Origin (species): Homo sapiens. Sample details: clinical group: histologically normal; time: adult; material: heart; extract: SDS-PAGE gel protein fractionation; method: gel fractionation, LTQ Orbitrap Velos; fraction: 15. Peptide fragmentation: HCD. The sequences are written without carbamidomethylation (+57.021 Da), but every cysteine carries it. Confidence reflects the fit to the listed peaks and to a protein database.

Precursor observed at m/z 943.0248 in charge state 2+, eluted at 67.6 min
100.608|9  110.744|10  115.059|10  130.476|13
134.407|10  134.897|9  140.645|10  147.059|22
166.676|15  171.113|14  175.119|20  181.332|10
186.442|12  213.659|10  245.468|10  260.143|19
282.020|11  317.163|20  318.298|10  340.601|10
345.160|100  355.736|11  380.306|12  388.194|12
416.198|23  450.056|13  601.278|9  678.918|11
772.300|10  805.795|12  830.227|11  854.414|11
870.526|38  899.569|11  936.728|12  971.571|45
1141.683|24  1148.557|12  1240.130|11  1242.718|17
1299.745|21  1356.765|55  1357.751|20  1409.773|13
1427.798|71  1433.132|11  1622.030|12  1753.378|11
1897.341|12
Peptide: [Carbamyl]-LGMIAGGTGITPMLQLIR (99%)
Precursor error: +1.3 ppm
Explained intensity: 48%
Observed mass: 1884.035 Da
Order not shown by the fragments: L1-M3, G9-I10, P12-I17
Marked peaks: [(175.119, "y1+"), (870.526, "y7+"), (971.571, "y8+"), (1141.683, "y10+"), (1242.718, "y11+"), (1299.745, "y12+"), (1356.765, "y13+"), (1427.798, "y14+"), (345.160, "b3+"), (317.163, "a3+"), (171.113, "int(GI)")]